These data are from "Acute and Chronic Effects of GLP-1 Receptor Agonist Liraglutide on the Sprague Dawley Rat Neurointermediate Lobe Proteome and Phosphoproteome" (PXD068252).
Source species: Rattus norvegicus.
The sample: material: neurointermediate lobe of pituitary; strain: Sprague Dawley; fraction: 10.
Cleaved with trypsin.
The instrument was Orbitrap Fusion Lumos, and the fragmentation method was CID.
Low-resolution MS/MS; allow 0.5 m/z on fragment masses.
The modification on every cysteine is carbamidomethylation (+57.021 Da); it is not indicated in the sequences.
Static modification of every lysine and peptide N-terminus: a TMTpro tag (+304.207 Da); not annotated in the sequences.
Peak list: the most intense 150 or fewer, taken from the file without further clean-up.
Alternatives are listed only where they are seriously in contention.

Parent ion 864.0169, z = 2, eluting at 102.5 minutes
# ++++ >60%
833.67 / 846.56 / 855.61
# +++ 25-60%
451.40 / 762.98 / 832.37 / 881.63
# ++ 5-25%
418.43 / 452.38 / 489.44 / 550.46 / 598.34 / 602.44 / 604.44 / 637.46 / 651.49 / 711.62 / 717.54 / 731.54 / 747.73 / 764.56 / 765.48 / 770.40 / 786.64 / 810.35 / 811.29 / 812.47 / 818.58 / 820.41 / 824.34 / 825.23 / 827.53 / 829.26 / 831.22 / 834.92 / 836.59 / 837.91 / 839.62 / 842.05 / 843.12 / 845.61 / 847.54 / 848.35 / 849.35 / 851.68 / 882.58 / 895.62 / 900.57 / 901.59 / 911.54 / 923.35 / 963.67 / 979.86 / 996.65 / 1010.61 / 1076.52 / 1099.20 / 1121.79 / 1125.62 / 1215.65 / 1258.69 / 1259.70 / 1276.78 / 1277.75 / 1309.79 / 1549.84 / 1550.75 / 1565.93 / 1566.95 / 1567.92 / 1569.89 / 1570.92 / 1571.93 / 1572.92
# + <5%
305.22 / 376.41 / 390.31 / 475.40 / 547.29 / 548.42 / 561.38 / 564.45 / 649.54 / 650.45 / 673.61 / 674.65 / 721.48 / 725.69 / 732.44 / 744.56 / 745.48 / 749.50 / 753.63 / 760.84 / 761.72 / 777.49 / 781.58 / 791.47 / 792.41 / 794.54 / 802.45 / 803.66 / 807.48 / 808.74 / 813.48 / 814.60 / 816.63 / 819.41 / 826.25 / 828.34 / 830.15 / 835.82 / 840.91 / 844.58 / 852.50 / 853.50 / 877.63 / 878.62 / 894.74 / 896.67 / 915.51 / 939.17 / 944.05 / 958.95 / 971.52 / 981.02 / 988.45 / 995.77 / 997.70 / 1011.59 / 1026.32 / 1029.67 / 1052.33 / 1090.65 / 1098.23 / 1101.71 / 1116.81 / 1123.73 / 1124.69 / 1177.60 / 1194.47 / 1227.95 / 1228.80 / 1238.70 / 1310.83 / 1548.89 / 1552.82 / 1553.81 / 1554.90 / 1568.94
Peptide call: IAIEDPFSVK (confidence 99%)
Formula: C68[13C]14H133N13[15N]4O22 | Share of listed intensity explained: 28% | Backbone bonds with an ion: 8 of 9 | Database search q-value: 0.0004 | Organism: Rattus norvegicus | Neutral mass: 1726.019 Da
Marked peaks: [(451.40, "y1"), (550.46, "y2"), (637.46, "y3"), (881.63, "y5"), (996.65, "y6"), (1125.62, "y7"), (1238.70, "y8"), (1309.79, "y9"), (418.43, "b1"), (489.44, "b2"), (602.44, "b3"), (731.54, "b4"), (846.56, "b5"), (1090.65, "b7"), (1276.78, "b9"), (390.31, "a1"), (452.38, "y1 iso1"), (732.44, "b4 iso1"), (847.54, "b5 iso1"), (882.58, "y5 iso1"), (997.70, "y6 iso1"), (1277.75, "b9 iso1"), (1310.83, "y9 iso1")]